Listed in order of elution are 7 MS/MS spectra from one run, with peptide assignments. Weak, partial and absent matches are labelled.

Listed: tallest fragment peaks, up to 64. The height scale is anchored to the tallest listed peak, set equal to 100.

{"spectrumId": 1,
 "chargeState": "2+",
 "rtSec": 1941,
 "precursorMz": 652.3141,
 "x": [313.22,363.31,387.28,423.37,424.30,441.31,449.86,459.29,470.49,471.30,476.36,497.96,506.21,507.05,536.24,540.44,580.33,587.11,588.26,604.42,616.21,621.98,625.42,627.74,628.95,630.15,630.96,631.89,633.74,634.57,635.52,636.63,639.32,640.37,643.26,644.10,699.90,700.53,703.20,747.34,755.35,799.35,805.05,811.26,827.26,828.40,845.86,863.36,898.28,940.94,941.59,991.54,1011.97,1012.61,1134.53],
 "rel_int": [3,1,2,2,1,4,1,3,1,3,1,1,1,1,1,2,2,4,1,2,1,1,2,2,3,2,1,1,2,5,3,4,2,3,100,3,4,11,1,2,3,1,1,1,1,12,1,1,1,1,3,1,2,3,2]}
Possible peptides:
1) QYALQC[+57.0215]VQC[+57.0215]K[+6.0201] 99%
Peak identities: y2+ = 313.22, y3-H2O+ = 423.37, y3+ = 441.31, b4-NH3+ = 459.29, y7++ = 471.30, precursor-H2O++ = 643.26, y5+ = 700.53, b6-NH3+ = 747.34, y6+ = 828.40, y7+ = 941.59, y8+ = 1012.61, b9-NH3+ = 1134.53

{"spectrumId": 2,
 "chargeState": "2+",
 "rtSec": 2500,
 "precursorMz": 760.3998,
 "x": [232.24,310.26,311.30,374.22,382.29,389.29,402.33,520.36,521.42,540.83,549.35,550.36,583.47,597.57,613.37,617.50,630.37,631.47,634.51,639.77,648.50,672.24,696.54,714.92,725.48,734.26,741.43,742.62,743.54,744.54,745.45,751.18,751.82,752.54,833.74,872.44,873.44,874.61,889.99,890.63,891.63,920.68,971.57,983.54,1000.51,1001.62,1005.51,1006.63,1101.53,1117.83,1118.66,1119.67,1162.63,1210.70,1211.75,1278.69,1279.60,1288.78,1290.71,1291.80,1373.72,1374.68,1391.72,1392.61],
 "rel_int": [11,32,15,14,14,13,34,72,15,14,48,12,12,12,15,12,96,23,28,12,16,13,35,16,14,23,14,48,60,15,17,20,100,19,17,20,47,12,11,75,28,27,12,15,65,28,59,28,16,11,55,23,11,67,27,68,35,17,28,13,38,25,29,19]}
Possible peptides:
1) LLC[+57.0215]SGVIEQHETK[+6.0201] 20%
2) QLC[+57.0215]KTVWEISQK 15%
3) other 65%
Peak identities for the first candidate: y6++ = 389.29, y4+ = 520.36, y4+ iso1 = 521.42, b6+ = 630.37, b6+ iso1 = 631.47, y5+ = 648.50, b7-H2O+ = 725.48, b7+ = 743.54, b7+ iso1 = 744.54, precursor-H2O++ = 751.82, b8+ = 872.44, y7+ = 890.63, y7+ iso1 = 891.63, y8-H2O+ = 971.57, b9-NH3+ = 983.54, b9+ = 1000.51, b9+ iso1 = 1001.62

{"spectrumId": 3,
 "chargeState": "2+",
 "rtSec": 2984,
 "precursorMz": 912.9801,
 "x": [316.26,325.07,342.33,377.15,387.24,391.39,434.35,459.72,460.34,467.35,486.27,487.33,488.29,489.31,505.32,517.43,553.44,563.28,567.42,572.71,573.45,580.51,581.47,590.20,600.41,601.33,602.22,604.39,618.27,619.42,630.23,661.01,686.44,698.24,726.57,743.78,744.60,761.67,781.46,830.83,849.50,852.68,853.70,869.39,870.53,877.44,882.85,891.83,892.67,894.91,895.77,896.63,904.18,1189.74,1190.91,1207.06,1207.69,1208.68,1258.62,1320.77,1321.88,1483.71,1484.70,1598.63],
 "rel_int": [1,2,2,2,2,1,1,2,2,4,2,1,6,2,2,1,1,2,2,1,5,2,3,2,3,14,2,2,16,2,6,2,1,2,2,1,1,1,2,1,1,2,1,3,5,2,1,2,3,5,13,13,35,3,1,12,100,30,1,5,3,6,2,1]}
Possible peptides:
1) QNVYIPGSNATLTNAAGK[+6.0201] 90%
Peak identities: b3-NH3+ = 325.07, b4-NH3+ = 488.29, b4-NH3+ iso1 = 489.31, b4+ = 505.32, b5-H2O+ = 600.41, b5-NH3+ = 601.33, b5-NH3+ iso1 = 602.22, b5+ = 618.27, b5+ iso1 = 619.42, y14++ = 661.01, y8+ = 781.46, precursor-H2O++ = 904.18, y13-H2O+ = 1189.74, y13-H2O+ iso1 = 1190.91, y13+ = 1207.69, y13+ iso1 = 1208.68, y14+ = 1320.77, y14+ iso1 = 1321.88, y15+ = 1483.71, y15+ iso1 = 1484.70

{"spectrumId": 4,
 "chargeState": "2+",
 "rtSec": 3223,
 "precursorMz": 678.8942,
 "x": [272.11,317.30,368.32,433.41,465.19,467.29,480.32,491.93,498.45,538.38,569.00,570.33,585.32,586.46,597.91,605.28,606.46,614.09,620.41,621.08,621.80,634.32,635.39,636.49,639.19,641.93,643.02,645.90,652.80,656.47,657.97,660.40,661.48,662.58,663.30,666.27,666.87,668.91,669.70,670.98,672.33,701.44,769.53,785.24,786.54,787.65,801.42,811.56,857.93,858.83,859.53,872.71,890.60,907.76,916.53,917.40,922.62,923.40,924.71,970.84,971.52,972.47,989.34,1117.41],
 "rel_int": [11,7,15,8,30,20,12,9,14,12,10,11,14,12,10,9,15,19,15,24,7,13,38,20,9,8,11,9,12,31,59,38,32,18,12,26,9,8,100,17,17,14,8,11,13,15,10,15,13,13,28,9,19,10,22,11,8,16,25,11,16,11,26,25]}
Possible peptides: no reliable match

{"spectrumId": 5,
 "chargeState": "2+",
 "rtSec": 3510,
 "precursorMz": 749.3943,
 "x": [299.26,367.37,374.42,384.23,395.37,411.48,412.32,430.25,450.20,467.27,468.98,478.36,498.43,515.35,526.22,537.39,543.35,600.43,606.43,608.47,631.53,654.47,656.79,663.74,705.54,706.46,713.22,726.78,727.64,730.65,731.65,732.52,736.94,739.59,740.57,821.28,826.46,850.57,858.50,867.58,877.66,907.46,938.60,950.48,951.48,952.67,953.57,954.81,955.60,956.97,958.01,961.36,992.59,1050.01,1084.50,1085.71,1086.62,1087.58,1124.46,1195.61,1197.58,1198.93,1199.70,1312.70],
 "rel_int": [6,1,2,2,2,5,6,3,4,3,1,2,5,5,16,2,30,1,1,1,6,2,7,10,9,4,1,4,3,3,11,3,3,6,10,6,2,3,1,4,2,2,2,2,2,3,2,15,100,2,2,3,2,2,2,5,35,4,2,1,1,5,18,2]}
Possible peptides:
1) GQILMPNIGYGSNK[+6.0201] 99%
Peak identities: b3+ = 299.26, b4+ = 412.32, y9++ = 478.36, a5+ = 515.35, b5-NH3+ = 526.22, b5+ = 543.35, y6+ = 631.53, precursor-H2O++ = 740.57, b8-NH3+ = 850.57, b8+ = 867.58, y9+ = 955.60, y10+ = 1086.62, y11+ = 1199.70, y12+ = 1312.70

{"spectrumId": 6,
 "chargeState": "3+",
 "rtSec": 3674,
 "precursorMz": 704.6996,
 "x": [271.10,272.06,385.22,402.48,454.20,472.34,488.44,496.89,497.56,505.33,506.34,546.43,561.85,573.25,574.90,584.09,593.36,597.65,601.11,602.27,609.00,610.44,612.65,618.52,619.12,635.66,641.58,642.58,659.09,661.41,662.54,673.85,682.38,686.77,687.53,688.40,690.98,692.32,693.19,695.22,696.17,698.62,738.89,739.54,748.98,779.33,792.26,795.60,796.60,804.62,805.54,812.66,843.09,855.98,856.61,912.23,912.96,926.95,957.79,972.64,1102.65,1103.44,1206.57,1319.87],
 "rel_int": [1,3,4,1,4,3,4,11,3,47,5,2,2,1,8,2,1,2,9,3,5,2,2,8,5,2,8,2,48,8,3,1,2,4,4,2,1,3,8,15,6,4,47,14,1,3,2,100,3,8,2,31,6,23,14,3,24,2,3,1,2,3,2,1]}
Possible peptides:
1) QC[+57.0215]LSFC[+57.0215]PAGVPIR[+6.0201]DPNIR[+6.0201] 99%
Peak identities: b2-NH3+ = 272.06, b3-NH3+ = 385.22, y8++ = 496.89, y4+ = 505.33, y4+ iso1 = 506.34, y10++ = 574.90, y11++ = 610.44, y12++ = 659.09, y13++ = 738.89, b6-NH3+ = 779.33, b14-H2O++ = 795.60, b14++ = 804.62, y14++ = 812.66, y15++ = 855.98, y16++ = 912.96, b10-NH3+ = 1103.44

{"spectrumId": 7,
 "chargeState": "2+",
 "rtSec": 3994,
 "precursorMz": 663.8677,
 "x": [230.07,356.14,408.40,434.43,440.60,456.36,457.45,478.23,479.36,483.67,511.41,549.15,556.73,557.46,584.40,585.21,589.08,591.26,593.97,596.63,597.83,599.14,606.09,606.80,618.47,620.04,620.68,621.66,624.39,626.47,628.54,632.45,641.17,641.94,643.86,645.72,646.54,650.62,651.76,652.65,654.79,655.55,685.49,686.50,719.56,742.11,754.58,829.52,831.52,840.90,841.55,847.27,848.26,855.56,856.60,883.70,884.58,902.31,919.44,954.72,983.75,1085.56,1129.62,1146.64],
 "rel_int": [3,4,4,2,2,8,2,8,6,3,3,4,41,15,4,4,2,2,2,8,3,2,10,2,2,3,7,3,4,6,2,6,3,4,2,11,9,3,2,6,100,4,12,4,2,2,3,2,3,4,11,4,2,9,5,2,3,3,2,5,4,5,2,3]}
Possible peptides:
1) QLMLSQFAQVR[+6.0201] 99%
Peak identities: b3-NH3+ = 356.14, y3+ = 408.40, y8++ = 478.23, y4+ = 479.36, y5+ = 626.47, precursor-H2O++ = 654.79, y6+ = 754.58, b7-NH3+ = 831.52, y7+ = 841.55, y8+ = 954.72, y9+ = 1085.56, b10-NH3+ = 1129.62, b10+ = 1146.64

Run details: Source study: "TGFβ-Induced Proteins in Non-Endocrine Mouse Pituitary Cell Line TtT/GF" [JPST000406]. Organism(s): Mus musculus. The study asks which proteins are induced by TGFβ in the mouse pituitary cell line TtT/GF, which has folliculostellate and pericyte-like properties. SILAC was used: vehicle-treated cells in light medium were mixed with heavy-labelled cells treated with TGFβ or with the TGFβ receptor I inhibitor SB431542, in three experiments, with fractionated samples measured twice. Experimental condition: strain: TtT/GF; material: cultured cells; silac mix: vehicle (light) and SB431542 TGFβ receptor I inhibitor (heavy); fraction: fraction 18. Digest: trypsin. The instrument was LTQ Orbitrap. Low-resolution MS/MS; allow 0.5 m/z on fragment masses.